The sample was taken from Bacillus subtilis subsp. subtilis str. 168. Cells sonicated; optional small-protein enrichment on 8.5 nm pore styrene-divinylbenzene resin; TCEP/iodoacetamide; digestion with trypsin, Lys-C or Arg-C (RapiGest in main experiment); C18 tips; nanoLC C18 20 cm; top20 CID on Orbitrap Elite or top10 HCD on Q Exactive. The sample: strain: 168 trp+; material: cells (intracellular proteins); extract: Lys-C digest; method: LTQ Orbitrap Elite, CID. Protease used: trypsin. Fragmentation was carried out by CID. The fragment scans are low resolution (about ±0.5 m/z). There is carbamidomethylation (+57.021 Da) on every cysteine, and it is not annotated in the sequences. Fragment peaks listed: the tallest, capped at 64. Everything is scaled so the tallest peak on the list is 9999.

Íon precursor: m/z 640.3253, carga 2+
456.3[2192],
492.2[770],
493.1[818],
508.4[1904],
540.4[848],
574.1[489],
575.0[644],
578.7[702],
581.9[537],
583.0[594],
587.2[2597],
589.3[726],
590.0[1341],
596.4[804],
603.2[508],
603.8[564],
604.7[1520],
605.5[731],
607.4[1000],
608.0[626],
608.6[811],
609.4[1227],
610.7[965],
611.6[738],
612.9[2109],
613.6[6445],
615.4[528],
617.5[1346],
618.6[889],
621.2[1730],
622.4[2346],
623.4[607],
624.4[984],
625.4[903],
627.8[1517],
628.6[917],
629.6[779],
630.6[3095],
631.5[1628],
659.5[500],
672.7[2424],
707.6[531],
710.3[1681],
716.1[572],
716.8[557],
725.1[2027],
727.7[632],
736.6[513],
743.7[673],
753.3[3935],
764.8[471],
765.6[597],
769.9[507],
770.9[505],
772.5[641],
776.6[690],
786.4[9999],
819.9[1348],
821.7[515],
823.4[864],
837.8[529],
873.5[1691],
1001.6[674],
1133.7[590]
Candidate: MFQTLDHFLK (strong, 90%)
Modifications: none; Formula: C60H90N14O15S; Monoisotopic mass: 1278.6431 Da; Error: -5.5 ppm; Intensity explained: 10%; Bonds covered: 5 of 9; Protein's organism: Bacillus subtilis; Precursor neutral mass: 1278.636 Da; Order not shown by the fragments: Q3-T4, D6-L9
Annotation:
mz,ion
508.4,b_4
621.2,b_5
873.5,y_7 or b_7
1001.6,y_8
575.0,y_9 2+
772.5,y_6
1133.7,b_9
659.5,y_5